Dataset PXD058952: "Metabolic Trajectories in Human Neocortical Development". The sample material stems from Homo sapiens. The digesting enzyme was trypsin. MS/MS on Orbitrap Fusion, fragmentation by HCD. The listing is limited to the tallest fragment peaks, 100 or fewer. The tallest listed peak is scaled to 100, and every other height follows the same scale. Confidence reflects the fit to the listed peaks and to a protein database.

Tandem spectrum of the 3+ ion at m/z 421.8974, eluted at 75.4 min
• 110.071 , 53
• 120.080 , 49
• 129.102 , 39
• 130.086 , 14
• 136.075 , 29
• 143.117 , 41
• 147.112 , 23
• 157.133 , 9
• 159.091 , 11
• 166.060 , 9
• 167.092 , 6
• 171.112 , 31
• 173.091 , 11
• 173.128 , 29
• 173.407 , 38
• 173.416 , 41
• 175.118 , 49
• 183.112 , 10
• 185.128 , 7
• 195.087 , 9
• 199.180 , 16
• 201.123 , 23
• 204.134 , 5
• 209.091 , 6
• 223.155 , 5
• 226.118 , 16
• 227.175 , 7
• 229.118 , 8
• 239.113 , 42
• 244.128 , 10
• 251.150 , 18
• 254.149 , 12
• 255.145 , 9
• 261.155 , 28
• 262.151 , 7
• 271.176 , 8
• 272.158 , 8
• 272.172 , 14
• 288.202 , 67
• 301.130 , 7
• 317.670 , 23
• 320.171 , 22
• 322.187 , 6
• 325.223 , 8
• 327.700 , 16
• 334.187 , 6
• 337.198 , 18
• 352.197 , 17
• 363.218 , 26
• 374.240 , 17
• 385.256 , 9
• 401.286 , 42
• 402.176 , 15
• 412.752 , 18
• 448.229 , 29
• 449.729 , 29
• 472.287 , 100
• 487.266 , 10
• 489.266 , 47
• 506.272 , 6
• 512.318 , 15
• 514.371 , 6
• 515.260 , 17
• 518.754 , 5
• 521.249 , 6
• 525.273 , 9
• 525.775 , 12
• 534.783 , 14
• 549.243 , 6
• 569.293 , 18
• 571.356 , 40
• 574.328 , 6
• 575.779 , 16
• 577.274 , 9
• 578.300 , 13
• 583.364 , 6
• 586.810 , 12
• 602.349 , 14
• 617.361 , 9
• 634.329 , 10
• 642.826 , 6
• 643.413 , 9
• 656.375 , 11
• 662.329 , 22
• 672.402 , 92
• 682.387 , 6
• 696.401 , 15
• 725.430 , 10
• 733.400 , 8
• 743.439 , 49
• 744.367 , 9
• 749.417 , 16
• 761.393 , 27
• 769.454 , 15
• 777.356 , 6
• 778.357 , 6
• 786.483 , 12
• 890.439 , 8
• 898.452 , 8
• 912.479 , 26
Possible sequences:
1) ITHYFIDLNK | very strong
PTMs: none | Precursor error: +3.5 ppm | Matched intensity: 27% | Bond coverage: 8 of 9 | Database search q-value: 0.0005 | Organism: Homo sapiens | Order taken from the database: I1-T2
Peak annotations: 110.071 is immonium H; 120.080 is immonium F; 129.102 is y1-H2O; 130.086 is y1-NH3; 136.075 is immonium Y; 147.112 is y1; 244.128 is y2-NH3; 261.155 is y2; 334.187 is b3-H2O; 352.197 is b3; 374.240 is y3; 402.176 is internal-THY; 448.229 is y7-NH3(2+); 487.266 is a4; 489.266 is y4; 515.260 is b4; 525.273 is y8(2+); 549.243 is internal-THYF; 602.349 is y5; 662.329 is b5; 749.417 is y6; 890.439 is b7; 912.479 is y7